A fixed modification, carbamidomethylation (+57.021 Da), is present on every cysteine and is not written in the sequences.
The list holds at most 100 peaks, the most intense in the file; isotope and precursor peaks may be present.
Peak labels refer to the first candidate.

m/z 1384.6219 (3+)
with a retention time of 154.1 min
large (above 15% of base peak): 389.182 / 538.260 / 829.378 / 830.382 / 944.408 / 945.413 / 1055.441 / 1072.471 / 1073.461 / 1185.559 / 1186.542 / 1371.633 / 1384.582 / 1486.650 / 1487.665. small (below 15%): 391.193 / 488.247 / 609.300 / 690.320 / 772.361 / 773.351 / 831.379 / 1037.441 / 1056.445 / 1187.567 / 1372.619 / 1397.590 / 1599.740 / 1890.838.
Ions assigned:
mz,ion
391.193,y3
538.260,y4
609.300,y5
772.361,y6
829.378,y7
944.408,y8
1072.471,y9
1185.559,y10
1371.633,y12
1486.650,y13
1599.740,y14
690.320,b6
1055.441,y9-NH3
773.351,b7-H2O
389.182,int(PQY)
488.247,int(PQYV)
830.382,y7 iso1
831.379,y7 iso2
945.413,y8 iso1
1056.445,y9-NH3 iso1
1487.665,y13 iso1
Call: FAEWGVTDFEMAPQYVSSTDGSFLDSVIQN[Deamidated]GYAFTDR 0.90
Molecular formula: C187H263N43O63S; Calculated monoisotopic mass: 4150.8419 Da; Precursor error: +0.5 ppm; Backbone bonds with an ion: 12 of 36; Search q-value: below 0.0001; Measured neutral mass: 4150.844 Da

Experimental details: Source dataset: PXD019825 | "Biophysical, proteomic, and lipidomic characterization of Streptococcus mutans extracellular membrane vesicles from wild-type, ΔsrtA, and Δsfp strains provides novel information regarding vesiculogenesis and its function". Taxonomy: Streptococcus mutans serotype C. Conditions of this sample: material: cytoplasmic membrane; medium: Terleckyj defined medium; genotype: sfp deletion. The peptides come from proteins digested with trypsin. Acquisition instrument: Q Exactive HF.